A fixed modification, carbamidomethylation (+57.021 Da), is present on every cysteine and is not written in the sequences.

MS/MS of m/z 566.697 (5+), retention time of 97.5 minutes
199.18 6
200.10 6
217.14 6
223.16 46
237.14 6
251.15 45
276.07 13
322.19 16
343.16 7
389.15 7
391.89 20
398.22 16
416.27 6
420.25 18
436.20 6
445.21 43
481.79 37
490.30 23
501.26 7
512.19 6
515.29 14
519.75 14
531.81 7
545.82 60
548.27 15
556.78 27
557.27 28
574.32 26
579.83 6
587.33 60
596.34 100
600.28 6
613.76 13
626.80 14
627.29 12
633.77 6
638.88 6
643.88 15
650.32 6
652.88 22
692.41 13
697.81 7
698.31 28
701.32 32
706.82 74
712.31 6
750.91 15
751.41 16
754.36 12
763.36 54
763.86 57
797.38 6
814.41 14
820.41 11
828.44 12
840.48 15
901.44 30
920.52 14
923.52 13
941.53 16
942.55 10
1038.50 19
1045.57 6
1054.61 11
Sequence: HILLRPTMQTLICDVHSITSDNHK - confident
Elemental formula: C121H201N37O37S2
Calculated mass: 2828.4426 Da
Cleavages seen: 14 of 23
Precursor neutral mass: 2828.449 Da
Order not fixed by the main ion series: H1-I2, L3-T7, D14-V15, S20-D21, N22-K24
Explained peaks:
223.16 → a2
237.14 → internal-VH
251.15 → b2
276.07 → internal-CD
389.15 → internal-ICD
398.22 → y3
416.27 → b7++
481.79 → b8++
512.19 → internal-CDVH
519.75 → y9++
545.82 → b9++
587.33 → b10-H2O++
596.34 → b10++
600.28 → y5
626.80 → y11++
643.88 → b11-H2O++
652.88 → b11++
697.81 → y12-H2O++
698.31 → y12-NH3++
701.32 → y6
706.82 → y12++
754.36 → y13-H2O++
763.36 → y13++
763.86 → y13++ isotope
797.38 → y7-NH3
814.41 → y7
901.44 → y8
1038.50 → y9

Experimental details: Sample from Homo sapiens. Proteins were digested with trypsin. Fragmented using HCD.